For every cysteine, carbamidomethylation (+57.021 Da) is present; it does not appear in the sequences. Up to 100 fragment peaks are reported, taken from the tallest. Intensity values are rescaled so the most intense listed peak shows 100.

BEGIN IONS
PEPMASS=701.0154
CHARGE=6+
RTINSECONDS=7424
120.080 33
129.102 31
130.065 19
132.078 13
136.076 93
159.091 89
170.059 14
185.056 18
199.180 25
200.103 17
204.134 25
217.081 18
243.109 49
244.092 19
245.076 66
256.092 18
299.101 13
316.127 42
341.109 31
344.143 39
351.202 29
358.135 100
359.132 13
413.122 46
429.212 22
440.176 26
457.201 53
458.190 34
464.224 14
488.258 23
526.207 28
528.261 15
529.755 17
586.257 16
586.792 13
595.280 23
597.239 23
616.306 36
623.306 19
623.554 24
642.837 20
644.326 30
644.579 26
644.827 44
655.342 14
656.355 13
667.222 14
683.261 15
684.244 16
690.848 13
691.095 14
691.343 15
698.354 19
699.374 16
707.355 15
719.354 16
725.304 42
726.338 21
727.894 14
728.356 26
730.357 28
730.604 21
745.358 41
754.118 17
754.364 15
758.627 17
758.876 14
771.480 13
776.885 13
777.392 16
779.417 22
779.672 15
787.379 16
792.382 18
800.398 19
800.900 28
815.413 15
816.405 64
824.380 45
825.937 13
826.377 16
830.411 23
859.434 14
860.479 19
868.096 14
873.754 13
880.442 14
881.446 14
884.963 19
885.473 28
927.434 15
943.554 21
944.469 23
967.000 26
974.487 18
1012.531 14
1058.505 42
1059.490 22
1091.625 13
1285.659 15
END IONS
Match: DCHLAQVPSHTVVARSMGGKEDLIWELLNQAQEHFGK (very likely)
PTMs: only the fixed ones; Molecular formula: C183H286N54O56S2; Mass error: -3.5 ppm; Cleavages seen: 17 of 36; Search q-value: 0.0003; Protein match: Serotransferrin (TF, P02787); Position in protein: 259-295
Explained peaks:
| m/z | ion |
|---|---|
| 204.134 | y2 |
| 351.202 | y3 |
| 488.258 | y4 |
| 745.358 | y6 |
| 816.405 | y7 |
| 944.469 | y8 |
| 1058.505 | y9 |
| 529.755 | y9++ |
| 642.837 | y11++ |
| 707.355 | y12++ |
| 800.398 | y13++ |
| 413.122 | b3 |
| 526.207 | b4 |
| 597.239 | b5 |
| 725.304 | b6 |
| 824.380 | b7 |
| 754.364 | b21+++ |
| 830.411 | b23+++ |
| 868.096 | b24+++ |
| 129.102 | y1-H2O |
| 927.434 | y8-NH3 |
| 464.224 | y8-NH3++ |
| 698.354 | y12-H2O++ |
| 429.212 | IWE internal |
| 457.201 | QAQE internal |
| 120.080 | imm. F |
| 159.091 | imm. W |
| 800.900 | y13++ M+1 |

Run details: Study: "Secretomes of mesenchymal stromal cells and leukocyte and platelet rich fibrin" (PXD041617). The sample is from Homo sapiens. The sample: material: L-PRF conditioned medium; extract: conditioned medium, 3 kDa ultrafiltration. The digestion used trypsin. Spectra were recorded on LTQ Orbitrap Elite using HCD fragmentation.